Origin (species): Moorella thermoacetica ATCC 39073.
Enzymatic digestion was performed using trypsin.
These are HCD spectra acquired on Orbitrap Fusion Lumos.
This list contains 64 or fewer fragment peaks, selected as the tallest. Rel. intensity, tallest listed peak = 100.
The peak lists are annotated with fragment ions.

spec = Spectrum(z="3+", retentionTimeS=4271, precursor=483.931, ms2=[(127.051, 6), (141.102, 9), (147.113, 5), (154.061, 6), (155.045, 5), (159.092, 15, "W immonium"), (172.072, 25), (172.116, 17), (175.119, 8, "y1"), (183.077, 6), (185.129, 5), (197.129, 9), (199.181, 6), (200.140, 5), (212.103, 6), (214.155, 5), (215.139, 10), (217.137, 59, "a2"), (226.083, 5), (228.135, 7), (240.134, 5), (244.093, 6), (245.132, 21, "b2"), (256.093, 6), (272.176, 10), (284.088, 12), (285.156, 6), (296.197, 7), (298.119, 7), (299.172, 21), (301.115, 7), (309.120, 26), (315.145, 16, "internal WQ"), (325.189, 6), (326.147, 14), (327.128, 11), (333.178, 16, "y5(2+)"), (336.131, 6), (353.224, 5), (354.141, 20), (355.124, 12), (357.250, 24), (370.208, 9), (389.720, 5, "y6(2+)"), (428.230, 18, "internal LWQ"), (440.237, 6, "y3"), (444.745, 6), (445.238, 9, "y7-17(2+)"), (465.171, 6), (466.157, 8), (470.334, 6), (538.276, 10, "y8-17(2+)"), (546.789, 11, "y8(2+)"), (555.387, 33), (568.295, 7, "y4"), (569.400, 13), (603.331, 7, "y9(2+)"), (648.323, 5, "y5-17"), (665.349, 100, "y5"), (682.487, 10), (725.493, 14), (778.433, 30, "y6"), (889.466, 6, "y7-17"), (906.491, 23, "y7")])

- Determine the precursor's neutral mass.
  1448.771 Da. Working: subtract the proton mass 1.00728 from the m/z, then multiply by 3.

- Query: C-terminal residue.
  Arginine [R].

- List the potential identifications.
  MLLWQLPQQHR, 99%
Apparently also in the isolation window: GNLLVIPIK/2 at m/z 483.82, with 147.113 -> y1; 172.072 -> b2; 285.156 -> b3; 357.250 -> y3; 470.334 -> y4; 569.400 -> y5; 682.487 -> y6